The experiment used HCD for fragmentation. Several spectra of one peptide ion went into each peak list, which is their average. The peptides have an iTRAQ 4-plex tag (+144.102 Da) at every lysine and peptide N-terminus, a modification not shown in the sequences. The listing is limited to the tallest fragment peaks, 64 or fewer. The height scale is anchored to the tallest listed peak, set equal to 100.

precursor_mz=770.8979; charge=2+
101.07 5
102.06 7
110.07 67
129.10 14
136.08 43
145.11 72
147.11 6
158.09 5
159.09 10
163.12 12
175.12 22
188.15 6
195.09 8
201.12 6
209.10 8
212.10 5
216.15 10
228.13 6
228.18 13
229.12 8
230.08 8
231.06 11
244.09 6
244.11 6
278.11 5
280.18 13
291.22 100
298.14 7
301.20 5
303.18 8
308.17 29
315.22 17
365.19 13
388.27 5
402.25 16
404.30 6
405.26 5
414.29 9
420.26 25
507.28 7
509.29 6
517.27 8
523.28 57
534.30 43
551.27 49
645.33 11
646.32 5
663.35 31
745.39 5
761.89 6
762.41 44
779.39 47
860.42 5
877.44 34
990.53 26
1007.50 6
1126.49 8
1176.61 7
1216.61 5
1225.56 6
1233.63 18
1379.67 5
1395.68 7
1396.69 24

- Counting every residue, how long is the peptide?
  Length: 10 residues.

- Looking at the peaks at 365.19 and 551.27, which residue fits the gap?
  The observed gap, 186.08, agrees with the residue mass of tryptophan (W), 186.08.

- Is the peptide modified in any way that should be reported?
  No, nothing to report.

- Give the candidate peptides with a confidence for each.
  YGWLDVENEK
Posterior probability: 99%

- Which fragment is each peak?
  291.22 (y1), 420.26 (y2), 534.30 (y3), 663.35 (y4), 762.41 (y5), 877.44 (y6), 990.53 (y7), 1176.61 (y8), 1233.63 (y9), 308.17 (b1), 365.19 (b2), 551.27 (b3), 779.39 (b5), 1007.50 (b7), 402.25 (y2-H2O), 517.27 (y3-NH3), 645.33 (y4-H2O), 745.39 (y5-NH3), 280.18 (a1), 523.28 (a3), 761.89 (p-H2O++), 201.12 (LD-CO internal), 229.12 (LD internal), 244.09 (EN internal), 244.11 (GW internal), 102.06 (imm E), 136.08 (imm Y), 159.09 (imm W), 145.11 (intact tag)

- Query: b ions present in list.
  b1, b2, b3, b5 and b7.

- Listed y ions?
  y1, y2, y3, y4, y5, y6, y7, y8 and y9.

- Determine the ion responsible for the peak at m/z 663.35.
  m/z 663.35 = y4; the last 4 residues (ENEK), charge 1+.